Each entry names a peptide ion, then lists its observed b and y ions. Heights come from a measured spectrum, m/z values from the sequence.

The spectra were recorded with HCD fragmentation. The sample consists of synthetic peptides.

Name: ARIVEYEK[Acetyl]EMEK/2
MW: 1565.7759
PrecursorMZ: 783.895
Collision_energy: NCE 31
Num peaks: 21
147.113 390 y1
228.146 40 b2
276.155 250 y2
407.196 370 y3
440.298 100 b4
516.280 220 b8^2
536.238 170 y4
569.341 270 b5
580.801 180 b9^2
706.344 230 y5
732.404 140 b6
835.387 50 y6
861.446 480 b7
998.450 100 y7
1031.552 360 b8
1127.493 110 y8
1160.595 999 b9
1226.561 40 y9
1291.635 450 b10
1339.645 50 y10
1420.678 440 b11

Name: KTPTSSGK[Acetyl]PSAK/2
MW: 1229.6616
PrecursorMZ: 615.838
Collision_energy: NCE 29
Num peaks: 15
230.150 270 b2
501.267 999 y10^2
515.282 10 b5
542.785 70 b11^2
551.791 220 y11^2
572.340 10 y5
602.314 10 b6
629.362 60 y6
659.336 20 b7
716.394 80 y7
803.426 180 y8
904.473 100 y9
1001.526 719 y10
1084.563 20 b11
1102.574 100 y11

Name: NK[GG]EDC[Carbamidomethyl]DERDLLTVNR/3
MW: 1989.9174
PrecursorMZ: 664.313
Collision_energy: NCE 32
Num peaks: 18
175.119 60 y1
289.162 20 y2
357.188 90 b2
388.230 30 y3
486.231 30 b3
489.278 100 y4
493.791 60 y8^2
558.312 490 y9^2
601.258 10 b4
602.362 80 y5
615.826 60 y10^2
695.841 270 y11^2
715.446 50 y6
753.354 430 y12^2
817.876 999 y13^2
830.473 30 y7
876.315 10 b6
938.945 110 y14^2

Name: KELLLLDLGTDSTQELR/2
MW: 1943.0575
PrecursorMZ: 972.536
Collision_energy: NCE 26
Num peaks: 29
175.119 130 y1
258.145 100 b2
288.203 180 y2
371.229 250 b3
417.246 60 y3
484.313 340 b4
545.304 50 y4
597.397 559 b5
646.352 70 y5
674.341 10 y12^2
710.481 589 b6
730.883 20 y13^2
733.384 340 y6
825.508 579 b7
843.967 20 y15^2
848.411 110 y7
908.489 20 y16^2
938.592 480 b8
949.458 250 y8
995.614 140 b9
1006.480 999 y9
1096.661 40 b10
1119.564 589 y10
1211.688 140 b11
1234.591 679 y11
1347.675 450 y12
1460.759 260 y13
1573.843 50 y14
1686.927 20 y15